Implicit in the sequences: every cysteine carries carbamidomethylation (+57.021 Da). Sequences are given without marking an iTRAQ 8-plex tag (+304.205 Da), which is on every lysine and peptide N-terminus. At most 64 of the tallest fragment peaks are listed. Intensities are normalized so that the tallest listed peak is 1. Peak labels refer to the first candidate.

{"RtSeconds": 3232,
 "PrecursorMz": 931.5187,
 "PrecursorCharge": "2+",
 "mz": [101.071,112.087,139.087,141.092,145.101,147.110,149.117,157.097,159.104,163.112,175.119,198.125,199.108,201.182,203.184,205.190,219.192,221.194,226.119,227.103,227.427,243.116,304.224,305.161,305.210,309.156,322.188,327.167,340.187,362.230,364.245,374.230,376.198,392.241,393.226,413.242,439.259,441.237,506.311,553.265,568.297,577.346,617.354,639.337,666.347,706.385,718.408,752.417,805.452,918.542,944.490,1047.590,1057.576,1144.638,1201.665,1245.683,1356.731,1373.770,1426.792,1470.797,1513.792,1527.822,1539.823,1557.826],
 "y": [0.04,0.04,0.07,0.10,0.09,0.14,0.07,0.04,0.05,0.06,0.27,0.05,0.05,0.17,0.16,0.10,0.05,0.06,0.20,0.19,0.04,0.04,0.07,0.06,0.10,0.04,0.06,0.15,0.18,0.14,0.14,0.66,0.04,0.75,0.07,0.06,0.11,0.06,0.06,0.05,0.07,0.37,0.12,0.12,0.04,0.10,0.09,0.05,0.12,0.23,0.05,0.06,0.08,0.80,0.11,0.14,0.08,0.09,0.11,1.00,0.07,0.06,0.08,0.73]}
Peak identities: 175.119 y1 +R, 322.188 y2 +F, 393.226 y3 +A, 506.311 y4 +L, 577.346 y5 +A, 706.385 y6 +E, 805.452 y7 +V, 918.542 y8 +L, 1047.590 y9 +E, 1144.638 y10 +P, 1245.683 y11 +T, 1470.797 y13 +PQ, 392.241 b1 +S, 617.354 b3 +PQ, 718.408 b4 +T, 944.490 b6 +PE, 1057.576 b7 +L, 1356.731 b10 +VEA, 305.161 y2-NH3, 376.198 y3-NH3, 364.245 a1, 198.125 internal PQ-CO, 199.108 internal TP, 226.119 internal PQ, 227.103 internal PE, 309.156 internal PQT-H2O, 327.167 internal PQT, 340.187 internal PEL, 413.242 internal LVEA, 439.259 internal PELV, 441.237 internal TPEL, 553.265 internal PQTPE, 568.297 internal PELVE, 639.337 internal PELVEA, 666.347 internal PQTPEL, 101.071 imm Q, 112.087 imm R-NH3, 305.210 whole tag
Rank 1: SPQTPELVEALAFR, probability 99%
Chemical formula: C77[13C]7H136N21[15N]O25
Calculated monoisotopic mass: 1861.0252 Da
Share of listed intensity explained: 65%
Cleavages seen: 12 of 13
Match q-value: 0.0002
Order not shown by the fragments: P2-Q3

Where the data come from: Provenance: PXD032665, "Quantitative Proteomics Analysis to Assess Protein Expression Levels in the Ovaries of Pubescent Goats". The specimen is from Capra hircus. Conditions of this sample: strain: Anhui white goat; material: ovary; itraq mix: prepubertal and pubertal ovaries. Digestion enzyme: trypsin. Note that the instrument was Q Exactive HF.